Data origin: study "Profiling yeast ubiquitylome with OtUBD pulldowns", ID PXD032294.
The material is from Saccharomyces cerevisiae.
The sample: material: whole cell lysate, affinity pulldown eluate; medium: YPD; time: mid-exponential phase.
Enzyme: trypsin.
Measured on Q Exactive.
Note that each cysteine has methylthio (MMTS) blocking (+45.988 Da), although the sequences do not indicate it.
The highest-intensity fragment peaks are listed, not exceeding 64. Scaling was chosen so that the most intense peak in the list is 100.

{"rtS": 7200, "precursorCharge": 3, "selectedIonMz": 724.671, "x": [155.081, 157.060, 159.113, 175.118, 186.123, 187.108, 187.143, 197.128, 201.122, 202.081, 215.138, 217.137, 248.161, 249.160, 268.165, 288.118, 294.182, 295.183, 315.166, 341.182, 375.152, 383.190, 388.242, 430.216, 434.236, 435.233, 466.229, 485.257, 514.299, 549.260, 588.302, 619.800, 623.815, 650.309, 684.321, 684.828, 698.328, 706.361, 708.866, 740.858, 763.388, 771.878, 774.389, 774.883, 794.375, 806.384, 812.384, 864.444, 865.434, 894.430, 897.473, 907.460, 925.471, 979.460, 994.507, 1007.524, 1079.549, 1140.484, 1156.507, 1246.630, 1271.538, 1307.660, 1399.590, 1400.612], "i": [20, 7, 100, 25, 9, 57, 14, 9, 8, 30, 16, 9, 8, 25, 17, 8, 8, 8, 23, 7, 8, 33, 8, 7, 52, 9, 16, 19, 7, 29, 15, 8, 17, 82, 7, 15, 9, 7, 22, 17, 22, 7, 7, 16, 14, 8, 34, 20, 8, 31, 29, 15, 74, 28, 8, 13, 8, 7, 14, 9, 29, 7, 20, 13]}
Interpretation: SVVSSAELQDCISTSHYATK
Certainty: 90%
Mods: only the fixed ones; Theoretical neutral mass: 2170.9875 Da; Cleavages seen: 8 of 19; Protein: Cell division cycle protein CDT1 (TAH11, P47112); Position in protein: 132-151; Order taken from the database: S1-V2, V3-L8, S13-T14, S15-A18, T19-K20
Peaks accounted for:
248.161: y2
706.361: y6
894.430: y8
1007.524: y9
1156.507: y10
1271.538: y11
1399.590: y12
187.108: b2
268.165: b3-H2O
159.113: a2
288.118: internal SAE
375.152: internal SSAE